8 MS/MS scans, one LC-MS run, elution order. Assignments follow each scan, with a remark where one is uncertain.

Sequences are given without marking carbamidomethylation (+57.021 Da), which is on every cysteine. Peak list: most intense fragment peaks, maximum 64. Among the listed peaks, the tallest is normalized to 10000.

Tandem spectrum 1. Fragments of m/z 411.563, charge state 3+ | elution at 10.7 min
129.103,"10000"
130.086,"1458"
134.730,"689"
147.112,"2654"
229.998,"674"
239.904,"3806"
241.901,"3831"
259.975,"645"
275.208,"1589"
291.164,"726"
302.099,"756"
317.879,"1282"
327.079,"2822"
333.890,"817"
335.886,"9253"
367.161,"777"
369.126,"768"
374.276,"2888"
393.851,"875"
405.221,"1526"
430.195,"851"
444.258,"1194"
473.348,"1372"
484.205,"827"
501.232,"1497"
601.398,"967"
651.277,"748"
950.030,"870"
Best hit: KDGEAEQVVKK isolated at M+2
Reliability: 99%
Stretches of unproven order: K1-E4
Peak identities: 129.10 (y1-H2O); 130.09 (y1-NH3); 147.11 (y1); 275.21 (y2); 302.10 (DGE internal); 374.28 (y3); 405.22 (parent-NH3³⁺); 430.20 (b4); 473.35 (y4); 484.21 (b5-NH3); 501.23 (b5); 601.40 (y5)

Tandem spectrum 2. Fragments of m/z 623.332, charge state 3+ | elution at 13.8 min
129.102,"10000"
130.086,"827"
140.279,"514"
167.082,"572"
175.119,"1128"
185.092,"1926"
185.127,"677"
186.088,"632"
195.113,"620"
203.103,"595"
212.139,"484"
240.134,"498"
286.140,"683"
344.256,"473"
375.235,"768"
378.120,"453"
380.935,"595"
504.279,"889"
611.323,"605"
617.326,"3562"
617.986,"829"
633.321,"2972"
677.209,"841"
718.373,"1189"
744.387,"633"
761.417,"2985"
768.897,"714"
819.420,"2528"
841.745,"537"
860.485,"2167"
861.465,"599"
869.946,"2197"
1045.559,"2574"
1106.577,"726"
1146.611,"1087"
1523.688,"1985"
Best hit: KTTTTSTTGQVKEETVR isolated at M+1
Reliability: 99%
Stretches of unproven order: T5-T7, G9-Q10, T15-V16
Peak identities: 175.12 (y1); 185.09 (TT-H2O internal); 186.09 (GQ internal); 203.10 (TT internal); 212.14 (b2-H2O); 375.24 (y3); 504.28 (y4); 617.33 (parent-NH3³⁺); 633.32 (y5); 718.37 (y13²⁺); 744.39 (y6-NH3); 761.42 (y6); 768.90 (y14²⁺); 819.42 (y15²⁺); 860.49 (y7); 869.95 (y16²⁺); 1045.56 (y9); 1106.58 (b11); 1146.61 (y10)

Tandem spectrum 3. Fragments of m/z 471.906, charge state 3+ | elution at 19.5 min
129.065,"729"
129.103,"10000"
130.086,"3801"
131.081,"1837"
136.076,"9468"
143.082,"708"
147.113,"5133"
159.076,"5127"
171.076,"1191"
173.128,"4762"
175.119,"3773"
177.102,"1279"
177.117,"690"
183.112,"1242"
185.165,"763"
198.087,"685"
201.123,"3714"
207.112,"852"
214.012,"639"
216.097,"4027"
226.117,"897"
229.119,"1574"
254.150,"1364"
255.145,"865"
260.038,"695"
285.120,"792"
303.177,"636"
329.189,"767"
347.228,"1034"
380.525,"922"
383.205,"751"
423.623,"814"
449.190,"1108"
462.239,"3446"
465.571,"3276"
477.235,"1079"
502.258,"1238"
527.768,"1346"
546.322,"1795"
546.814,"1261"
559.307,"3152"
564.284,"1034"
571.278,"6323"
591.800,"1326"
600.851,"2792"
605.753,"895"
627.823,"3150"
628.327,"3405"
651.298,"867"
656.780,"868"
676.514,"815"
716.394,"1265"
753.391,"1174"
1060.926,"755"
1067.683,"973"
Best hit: ASLSTAEGHPDSIK isolated at M+1
Reliability: 99%
Stretches of unproven order: A1-S2, A6-E7, G8-H9, P10-D11, S12-I13
Peak identities: 129.10 (y1-H2O); 130.09 (y1-NH3); 131.08 (a2); 147.11 (y1); 159.08 (b2); 254.15 (b3-H2O); 347.23 (y3); 465.57 (parent-H2O³⁺); 477.24 (y9²⁺); 527.77 (y10²⁺); 559.31 (y5); 571.28 (y11²⁺); 627.82 (y12²⁺); 628.33 (y12²⁺ iso1); 753.39 (y7)

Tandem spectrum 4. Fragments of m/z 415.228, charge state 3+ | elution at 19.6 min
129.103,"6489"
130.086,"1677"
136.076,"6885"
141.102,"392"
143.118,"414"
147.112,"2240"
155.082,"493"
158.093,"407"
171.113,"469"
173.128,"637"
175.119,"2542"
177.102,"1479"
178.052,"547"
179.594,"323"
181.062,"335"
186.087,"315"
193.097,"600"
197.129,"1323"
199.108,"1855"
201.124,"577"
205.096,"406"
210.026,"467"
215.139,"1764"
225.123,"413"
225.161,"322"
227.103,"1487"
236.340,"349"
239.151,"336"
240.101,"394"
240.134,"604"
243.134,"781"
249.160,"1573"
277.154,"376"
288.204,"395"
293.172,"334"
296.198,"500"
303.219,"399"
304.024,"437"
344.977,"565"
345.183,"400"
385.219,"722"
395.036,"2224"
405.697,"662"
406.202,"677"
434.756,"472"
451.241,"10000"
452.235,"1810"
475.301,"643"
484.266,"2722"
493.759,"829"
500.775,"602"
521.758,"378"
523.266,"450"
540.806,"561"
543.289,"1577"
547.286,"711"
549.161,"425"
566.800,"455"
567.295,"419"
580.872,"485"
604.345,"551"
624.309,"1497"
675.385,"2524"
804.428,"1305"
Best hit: ELVPEAETARK isolated at M+1
Reliability: 99%
Stretches of unproven order: E1-L2, T8-A9
Peak identities: 129.10 (y1-H2O); 130.09 (y1-NH3); 147.11 (y1); 215.14 (a2); 225.12 (b2-H2O); 243.13 (b2); 303.22 (y2); 451.24 (y8²⁺); 475.30 (y4); 500.78 (y9²⁺); 604.35 (y5); 675.39 (y6); 804.43 (y7)

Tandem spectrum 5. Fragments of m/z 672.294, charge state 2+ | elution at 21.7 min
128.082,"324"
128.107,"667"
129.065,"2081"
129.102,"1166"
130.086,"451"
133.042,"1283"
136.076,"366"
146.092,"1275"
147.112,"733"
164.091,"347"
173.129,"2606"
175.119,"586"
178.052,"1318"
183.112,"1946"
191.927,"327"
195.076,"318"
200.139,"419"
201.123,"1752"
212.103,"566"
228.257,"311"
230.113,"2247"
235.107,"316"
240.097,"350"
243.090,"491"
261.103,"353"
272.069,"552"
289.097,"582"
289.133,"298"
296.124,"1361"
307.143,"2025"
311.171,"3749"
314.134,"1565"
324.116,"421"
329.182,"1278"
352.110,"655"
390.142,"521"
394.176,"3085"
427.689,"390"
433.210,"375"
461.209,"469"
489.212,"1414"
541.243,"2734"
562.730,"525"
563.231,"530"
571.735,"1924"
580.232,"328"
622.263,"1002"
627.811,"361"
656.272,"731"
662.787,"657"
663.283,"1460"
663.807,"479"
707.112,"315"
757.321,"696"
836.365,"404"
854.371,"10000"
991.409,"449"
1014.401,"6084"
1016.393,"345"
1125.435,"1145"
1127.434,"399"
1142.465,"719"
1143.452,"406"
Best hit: VTQCPTDFSCK isolated at M+1
Reliability: 99%
Stretches of unproven order: none
Peak identities: 129.10 (y1-H2O); 130.09 (y1-NH3); 133.04 (immonium C(cam)); 147.11 (y1); 173.13 (a2); 183.11 (b2-H2O); 201.12 (b2); 212.10 (TQ-H2O internal); 230.11 (TQ internal); 235.11 (FS internal); 261.10 (QC-CO internal); 289.10 (QC internal); 289.13 (y2-H2O); 296.12 (PTD-H2O internal); 307.14 (y2); 311.17 (b3-H2O); 314.13 (PTD internal); 329.18 (b3); 390.14 (TQC internal); 394.18 (y3); 427.69 (y7²⁺); 489.21 (b4); 541.24 (y4); 562.73 (y9-H2O²⁺); 563.23 (y9-H2O²⁺ iso1); 571.74 (y9²⁺); 622.26 (y10²⁺); 656.27 (y5); 662.79 (parent-H2O²⁺); 663.28 (parent-NH3²⁺); 757.32 (y6); 836.37 (y7-H2O); 854.37 (y7); 1014.40 (y8); 1125.44 (y9-NH3); 1142.47 (y9)

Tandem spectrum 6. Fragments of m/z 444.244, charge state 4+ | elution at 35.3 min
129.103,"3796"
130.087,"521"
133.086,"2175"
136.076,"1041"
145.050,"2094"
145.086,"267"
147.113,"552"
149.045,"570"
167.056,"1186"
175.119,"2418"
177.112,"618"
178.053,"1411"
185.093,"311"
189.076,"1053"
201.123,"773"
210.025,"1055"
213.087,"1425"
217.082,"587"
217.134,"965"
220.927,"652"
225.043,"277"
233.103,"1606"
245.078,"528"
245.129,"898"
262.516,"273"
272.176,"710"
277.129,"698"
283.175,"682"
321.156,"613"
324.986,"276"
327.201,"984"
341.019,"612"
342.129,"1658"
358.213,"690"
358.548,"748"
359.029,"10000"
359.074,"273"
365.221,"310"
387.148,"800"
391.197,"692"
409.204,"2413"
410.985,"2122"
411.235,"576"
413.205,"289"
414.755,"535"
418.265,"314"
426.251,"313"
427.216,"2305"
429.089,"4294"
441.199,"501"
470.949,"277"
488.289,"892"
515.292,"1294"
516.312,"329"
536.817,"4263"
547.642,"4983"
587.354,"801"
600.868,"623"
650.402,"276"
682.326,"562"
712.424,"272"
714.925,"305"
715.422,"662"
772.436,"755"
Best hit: MPDEVKPFVVAIRDR isolated at M+2
Reliability: 99%
Stretches of unproven order: V10-D14
Peak identities: 175.12 (y1); 342.13 (PDE internal); 358.21 (y9³⁺); 358.55 (y9³⁺ iso1); 365.22 (y6²⁺); 410.99 (y14⁴⁺); 411.24 (y14⁴⁺ iso1); 414.76 (y7²⁺); 441.20 (PDEV internal); 488.29 (y8²⁺); 515.29 (y13³⁺); 536.82 (y9²⁺); 547.64 (y14³⁺); 600.87 (y10²⁺); 650.40 (y11²⁺); 682.33 (b6-H2O); 714.93 (y12²⁺); 715.42 (y12²⁺ iso1); 772.44 (y13²⁺)

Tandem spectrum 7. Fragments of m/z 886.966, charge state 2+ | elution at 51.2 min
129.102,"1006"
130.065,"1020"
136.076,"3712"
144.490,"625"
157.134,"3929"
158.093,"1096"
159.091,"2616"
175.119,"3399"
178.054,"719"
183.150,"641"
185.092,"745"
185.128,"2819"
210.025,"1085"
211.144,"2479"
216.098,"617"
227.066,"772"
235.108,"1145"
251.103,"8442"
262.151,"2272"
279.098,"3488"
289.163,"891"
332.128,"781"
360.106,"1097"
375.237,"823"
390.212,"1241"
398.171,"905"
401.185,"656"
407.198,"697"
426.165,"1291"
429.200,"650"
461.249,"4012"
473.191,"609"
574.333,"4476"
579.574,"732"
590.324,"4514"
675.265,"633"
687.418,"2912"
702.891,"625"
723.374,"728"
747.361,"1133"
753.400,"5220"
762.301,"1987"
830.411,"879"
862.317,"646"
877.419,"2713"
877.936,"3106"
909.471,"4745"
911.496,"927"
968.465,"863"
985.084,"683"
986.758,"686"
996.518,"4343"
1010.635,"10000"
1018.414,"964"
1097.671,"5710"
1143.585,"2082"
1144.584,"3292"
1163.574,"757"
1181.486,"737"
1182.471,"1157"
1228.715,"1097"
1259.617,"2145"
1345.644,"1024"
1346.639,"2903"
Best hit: ALEDDMSPILIIATNR isolated at M+1
Reliability: 99%
Stretches of unproven order: A1-L2, E3-D4, P8-L10
Peak identities: 157.13 (a2); 158.09 (y1-NH3); 175.12 (y1); 185.13 (b2); 289.16 (y2); 360.11 (EDD internal); 390.21 (y3); 429.20 (b4); 461.25 (y4); 473.19 (LEDD internal); 574.33 (y5); 675.27 (b6); 687.42 (y6); 762.30 (b7); 1010.64 (y9); 1097.67 (y10); 1228.72 (y11)

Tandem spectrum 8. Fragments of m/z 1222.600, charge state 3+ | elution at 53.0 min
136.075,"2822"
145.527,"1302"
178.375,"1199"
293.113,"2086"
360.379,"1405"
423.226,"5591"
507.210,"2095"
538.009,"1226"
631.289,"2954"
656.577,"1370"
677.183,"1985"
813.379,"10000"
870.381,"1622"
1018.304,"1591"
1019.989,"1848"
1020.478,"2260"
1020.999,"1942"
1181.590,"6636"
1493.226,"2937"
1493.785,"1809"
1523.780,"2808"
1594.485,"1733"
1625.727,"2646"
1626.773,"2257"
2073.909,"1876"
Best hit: DVYESSPPLDSLPLINVSLPEQQQQQQNNNNR isolated at M+1
Reliability: 60%
Peak identities: 136.08 (immonium Y); 293.11 (YE internal); 423.23 (PPLD internal); 507.21 (b4); 631.29 (y5); 813.38 (y13²⁺); 870.38 (y7-NH3); 1019.99 (y17²⁺); 1181.59 (y20²⁺); 1625.73 (y13)

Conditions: Species: Dictyostelium discoideum. Digestion of the proteins employed trypsin. Spectra from Q Exactive Plus, fragmentation method HCD.